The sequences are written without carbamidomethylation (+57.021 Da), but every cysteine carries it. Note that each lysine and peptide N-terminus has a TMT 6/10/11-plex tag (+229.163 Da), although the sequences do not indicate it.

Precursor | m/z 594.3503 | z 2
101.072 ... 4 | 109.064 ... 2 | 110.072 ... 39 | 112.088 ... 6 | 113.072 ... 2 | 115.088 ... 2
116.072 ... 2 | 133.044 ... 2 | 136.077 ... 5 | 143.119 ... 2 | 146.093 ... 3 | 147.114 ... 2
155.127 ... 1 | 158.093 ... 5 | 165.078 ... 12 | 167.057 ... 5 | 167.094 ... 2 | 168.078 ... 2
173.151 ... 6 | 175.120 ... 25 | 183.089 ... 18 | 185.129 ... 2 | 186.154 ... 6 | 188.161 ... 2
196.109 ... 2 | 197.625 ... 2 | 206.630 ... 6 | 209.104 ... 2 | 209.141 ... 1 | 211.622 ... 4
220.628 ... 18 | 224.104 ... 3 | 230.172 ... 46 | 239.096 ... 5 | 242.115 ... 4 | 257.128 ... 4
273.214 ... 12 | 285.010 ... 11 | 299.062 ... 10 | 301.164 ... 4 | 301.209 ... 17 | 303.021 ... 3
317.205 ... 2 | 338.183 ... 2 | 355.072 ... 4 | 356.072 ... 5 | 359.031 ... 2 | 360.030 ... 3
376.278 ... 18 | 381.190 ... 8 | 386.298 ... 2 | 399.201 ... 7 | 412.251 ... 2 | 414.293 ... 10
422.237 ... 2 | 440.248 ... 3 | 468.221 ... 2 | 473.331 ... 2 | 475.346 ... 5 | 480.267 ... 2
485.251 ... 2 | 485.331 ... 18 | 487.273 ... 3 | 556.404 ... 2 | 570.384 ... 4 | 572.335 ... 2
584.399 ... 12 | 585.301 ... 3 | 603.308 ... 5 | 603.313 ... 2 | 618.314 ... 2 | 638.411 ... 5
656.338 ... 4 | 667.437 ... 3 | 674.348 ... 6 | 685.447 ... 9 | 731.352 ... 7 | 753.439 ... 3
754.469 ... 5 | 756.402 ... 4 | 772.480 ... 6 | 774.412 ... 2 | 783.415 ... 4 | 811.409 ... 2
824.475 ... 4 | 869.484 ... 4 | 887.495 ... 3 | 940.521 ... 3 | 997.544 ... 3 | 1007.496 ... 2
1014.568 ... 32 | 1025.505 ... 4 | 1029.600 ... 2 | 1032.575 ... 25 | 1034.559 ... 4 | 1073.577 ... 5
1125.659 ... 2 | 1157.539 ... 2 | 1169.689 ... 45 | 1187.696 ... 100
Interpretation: ALAVTSP(ox)QR (leaning)
Observed mass: 1186.686 Da
Fragment annotation: 175.120 -> y1; 774.412 -> y7; 887.495 -> y8; 301.209 -> b1; 414.293 -> b2; 485.331 -> b3; 584.399 -> b4; 685.447 -> b5; 772.480 -> b6; 158.093 -> y1-NH3; 399.201 -> y3-NH3; 485.251 -> y4-H2O; 756.402 -> y7-H2O; 869.484 -> y8-H2O; 667.437 -> b5-H2O; 754.469 -> b6-H2O; 273.214 -> a1; 386.298 -> a2; 556.404 -> a4; 1187.696 -> p; 101.072 -> immonium Q; 112.088 -> immonium R-NH3; 230.172 -> intact tag

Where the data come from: The sample derives from Cupriavidus necator H16. Conditions of this sample: strain: H16; material: cells. The digestion used trypsin. Note that the instrument was Q Exactive. These are deconvoluted peaks, so an ion of higher charge, the precursor included, can appear at its 1+ m/z.